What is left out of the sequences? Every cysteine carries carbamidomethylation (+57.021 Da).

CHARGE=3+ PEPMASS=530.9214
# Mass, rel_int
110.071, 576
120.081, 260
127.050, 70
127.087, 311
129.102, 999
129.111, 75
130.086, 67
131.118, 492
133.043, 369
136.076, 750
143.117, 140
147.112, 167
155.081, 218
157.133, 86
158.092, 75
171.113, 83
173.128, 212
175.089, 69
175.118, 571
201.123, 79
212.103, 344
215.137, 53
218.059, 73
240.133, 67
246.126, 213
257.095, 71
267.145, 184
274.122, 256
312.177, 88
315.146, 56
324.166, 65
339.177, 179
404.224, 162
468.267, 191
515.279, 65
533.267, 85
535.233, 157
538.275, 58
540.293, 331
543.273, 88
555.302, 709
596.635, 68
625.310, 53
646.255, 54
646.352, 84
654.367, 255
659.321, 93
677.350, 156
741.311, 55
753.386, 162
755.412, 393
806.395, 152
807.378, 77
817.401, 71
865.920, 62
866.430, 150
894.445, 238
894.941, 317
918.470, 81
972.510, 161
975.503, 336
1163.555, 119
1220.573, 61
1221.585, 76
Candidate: ICPGGMGYTVSGVHR
Estimated probability: 0.99
Modified residues: only the fixed ones
Elemental formula: C67H107N21O20S2
Bond coverage: 11 of 14
From protein: Latent-transforming growth factor beta-binding protein 1 (LTBP1, Q14766)
Protein positions: 728-742
Protein's organism: Homo sapiens
Order taken from the database: I1-C2, G5-M6, G12-V13
Assignments:
136.076 immonium Y
555.302 y5
110.071 immonium H
175.118 y1
755.412 y7
133.043 immonium C(cam)
212.103 PGG internal
975.503 y9
274.122 b2
654.367 y6
246.126 a2
468.267 y4
1163.555 y11
659.321 y13++
312.177 y2
918.470 y8
1221.585 y12 isotope
158.092 y1-NH3
1220.573 y12
538.275 y5-NH3

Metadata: In terms of species, the sample is from Homo sapiens. Sample details: clinical group: rheumatoid arthritis; material: CD4+ T cells; treatment: tocilizumab; time: 4 months; method: LC-MS/MS Q Exactive. The fragments were produced by HCD.